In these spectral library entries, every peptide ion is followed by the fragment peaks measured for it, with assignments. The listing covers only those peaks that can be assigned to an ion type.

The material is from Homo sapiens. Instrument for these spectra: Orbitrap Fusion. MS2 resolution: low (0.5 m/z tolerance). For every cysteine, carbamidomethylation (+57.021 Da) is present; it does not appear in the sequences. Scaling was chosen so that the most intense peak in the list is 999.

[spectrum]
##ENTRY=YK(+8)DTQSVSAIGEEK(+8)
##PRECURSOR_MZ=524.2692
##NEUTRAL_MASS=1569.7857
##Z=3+
(136.1,478) immonium Y
(137.1,760) y1-H2O
(155.1,328) y1
(266.1,371) y2-H2O
(272.1,191) a2
(284.2,416) y2
(300.2,213) b2
(371.2,220) y7^2
(395.2,233) y3-H2O
(470.2,663) y4
(471.2,202) y4 isotope
(583.3,524) y5
(584.3,267) y5 isotope
(654.2,273) y6
(713.3,197) b6-H2O
(731.3,301) b6
(741.3,999) y7
(742.3,415) y7 isotope
(830.3,182) b7
Probability correct: 99%